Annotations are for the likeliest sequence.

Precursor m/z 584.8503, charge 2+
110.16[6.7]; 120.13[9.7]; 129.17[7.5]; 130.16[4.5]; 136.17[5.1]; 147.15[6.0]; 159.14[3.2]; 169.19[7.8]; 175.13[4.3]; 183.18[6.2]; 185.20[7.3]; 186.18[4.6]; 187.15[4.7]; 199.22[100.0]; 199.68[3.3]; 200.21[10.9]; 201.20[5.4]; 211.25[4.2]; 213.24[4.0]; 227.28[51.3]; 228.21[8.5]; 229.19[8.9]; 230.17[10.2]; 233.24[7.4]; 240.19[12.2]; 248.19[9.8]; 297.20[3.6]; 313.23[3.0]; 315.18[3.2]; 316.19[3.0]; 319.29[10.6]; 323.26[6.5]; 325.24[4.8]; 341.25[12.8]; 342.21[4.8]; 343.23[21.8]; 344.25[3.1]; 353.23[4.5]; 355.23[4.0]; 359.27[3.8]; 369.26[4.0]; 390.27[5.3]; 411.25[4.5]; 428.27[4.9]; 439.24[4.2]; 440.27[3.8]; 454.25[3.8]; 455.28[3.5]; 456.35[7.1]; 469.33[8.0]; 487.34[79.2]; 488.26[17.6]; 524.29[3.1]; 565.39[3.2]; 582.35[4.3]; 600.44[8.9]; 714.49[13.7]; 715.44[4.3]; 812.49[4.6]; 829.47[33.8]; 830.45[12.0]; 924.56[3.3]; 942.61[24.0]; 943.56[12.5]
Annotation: 129.17 [y1-H2O] | 147.15 [y1] | 199.22 [a2] | 227.28 [b2] | 230.17 [y2-H2O] | 248.19 [y2] | 319.29 [y3] | 390.27 [y4] | 469.33 [y5-H2O] | 487.34 [y5] | 488.26 [y5 isotope] | 582.35 [y6-H2O] | 600.44 [y6] | 714.49 [y7] | 715.44 [y7 isotope] | 812.49 [y8-NH3] | 829.47 [y8] | 830.45 [y8 isotope] | 924.56 [y9-H2O] | 942.61 [y9] | 943.56 [y9 isotope]
Sequence: LLIDNLPAATK
Reliability: 99%
Mods: none; Molecular formula: C53H93N13O16; Calculated monoisotopic mass: 1167.6863 Da; Precursor error: -0.2 ppm; Bonds covered: 9 of 10; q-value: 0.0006; From protein: Transmembrane 9 superfamily member (552723, A0A7M7RBZ4); Location: 134-144; Measured neutral mass: 1167.686 Da

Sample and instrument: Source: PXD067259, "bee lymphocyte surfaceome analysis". The specimen is from Apis mellifera. Sample conditions: material: hemocytes; extract: cell-surface tryptic shaving peptides. Peptides were produced with trypsin as the protease. Spectra were acquired by HCD fragmentation; the instrument was Orbitrap Exploris 240. MS2 resolution: low (0.5 m/z tolerance).